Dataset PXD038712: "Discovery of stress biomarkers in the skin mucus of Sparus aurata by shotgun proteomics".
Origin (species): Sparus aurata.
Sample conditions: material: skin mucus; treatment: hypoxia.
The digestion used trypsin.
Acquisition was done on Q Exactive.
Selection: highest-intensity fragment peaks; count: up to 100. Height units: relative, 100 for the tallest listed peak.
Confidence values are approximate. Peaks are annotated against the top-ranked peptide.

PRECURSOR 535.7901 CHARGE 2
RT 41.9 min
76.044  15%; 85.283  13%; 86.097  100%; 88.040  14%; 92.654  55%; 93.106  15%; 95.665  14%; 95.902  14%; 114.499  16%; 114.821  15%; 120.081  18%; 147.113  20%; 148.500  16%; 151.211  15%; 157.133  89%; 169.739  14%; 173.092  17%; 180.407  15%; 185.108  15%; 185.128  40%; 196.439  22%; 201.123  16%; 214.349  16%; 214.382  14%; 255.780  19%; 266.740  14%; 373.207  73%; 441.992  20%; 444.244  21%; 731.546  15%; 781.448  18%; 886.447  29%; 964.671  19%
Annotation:
- 147.113: y1
- 373.207: y3
- 444.244: y4
- 886.447: y8
- 185.128: b2
- 157.133: a2
- 86.097: L/I immonium
Interpretation: ALAEELAPEK - 90%
Elemental formula: C47H79N11O17; Mass error: +0.1 ppm; Matched intensity: 45%; Bonds covered: 4 of 9; Protein match: Betaine homocysteine methyltransferase isoform 3 (BHMT3, V9HXV7); Position in protein: 304-313; Order taken from the database: A1-L2, A3-L6, P8-E9